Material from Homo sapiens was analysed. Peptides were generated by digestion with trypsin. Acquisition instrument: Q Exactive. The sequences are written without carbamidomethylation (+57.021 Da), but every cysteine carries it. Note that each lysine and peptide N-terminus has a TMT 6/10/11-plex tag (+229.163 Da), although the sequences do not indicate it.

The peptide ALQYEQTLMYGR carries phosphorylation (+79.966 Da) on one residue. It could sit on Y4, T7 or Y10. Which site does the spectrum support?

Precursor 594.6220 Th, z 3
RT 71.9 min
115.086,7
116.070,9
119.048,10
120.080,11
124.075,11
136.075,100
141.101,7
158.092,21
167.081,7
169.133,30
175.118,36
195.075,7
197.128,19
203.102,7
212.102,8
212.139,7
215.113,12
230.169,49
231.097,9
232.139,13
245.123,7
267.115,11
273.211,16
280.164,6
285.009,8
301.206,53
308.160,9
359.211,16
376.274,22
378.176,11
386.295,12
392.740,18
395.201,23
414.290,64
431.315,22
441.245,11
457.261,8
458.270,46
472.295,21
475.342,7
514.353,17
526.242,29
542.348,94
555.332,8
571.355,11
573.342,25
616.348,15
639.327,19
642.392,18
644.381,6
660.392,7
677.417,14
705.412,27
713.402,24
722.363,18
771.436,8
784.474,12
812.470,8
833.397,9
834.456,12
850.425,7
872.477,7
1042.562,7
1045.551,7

The answer is T7, corresponding to ALQYEQT[+79.9663]LMYGR. T7 accounts for b4 at 705.412 and b5 at 834.456, which Y4 cannot do. Evidence: y3 at 395.201, y4 at 526.242 and y5 at 639.327. Fits T7. Does not fit Y10.

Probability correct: 99%
What each peak is: Y immonium 136.075; b3 542.348; b2 414.290; b1 301.206; intact tag 230.169; y1 175.118; y4 526.242; b4 705.412; y3 395.201; y1-NH3 158.092; y5 639.327; y6-H3PO4 722.363; a3 514.353; a1 273.211; a4 677.417; y2 232.139; b5 834.456; y2-NH3 215.113; a2 386.295; y3-NH3 378.176; y7-H3PO4 850.425; b7-H3PO4 1045.551